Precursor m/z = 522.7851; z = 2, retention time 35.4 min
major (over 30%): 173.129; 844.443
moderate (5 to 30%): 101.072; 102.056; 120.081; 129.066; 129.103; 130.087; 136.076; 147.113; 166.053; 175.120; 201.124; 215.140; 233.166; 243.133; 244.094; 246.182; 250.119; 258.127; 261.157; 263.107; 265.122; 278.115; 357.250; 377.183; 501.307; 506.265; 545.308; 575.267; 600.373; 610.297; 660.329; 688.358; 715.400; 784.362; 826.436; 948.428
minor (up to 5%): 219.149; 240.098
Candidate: TVEDVGSPLK
Certainty: confident, 99%
Modified residues: none | Chemical formula: C45H77N11O17 | Calculated monoisotopic mass: 1043.5499 Da | Mass error: +5.5 ppm | Bond coverage: 6 of 9 | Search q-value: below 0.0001 | Order taken from the database: T1-V2, G6-S7, P8-L9
Assignments: y(1)+ = 147.113, y(3)+ = 357.250, y(5)+ = 501.307, y(6)+ = 600.373, y(7)+ = 715.400, y(8)+ = 844.443, b(2)+ = 201.124, y(1)-H2O+ = 129.103, y(1)-NH3+ = 130.087, y(8)-H2O+ = 826.436, a(2)+ = 173.129, immonium E = 102.056

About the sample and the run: The sample derives from Homo sapiens. The sample: strain: U-2 OS; material: cells. The peptides result from digestion with trypsin. Precursors were fragmented using HCD; instrument: Q Exactive HF.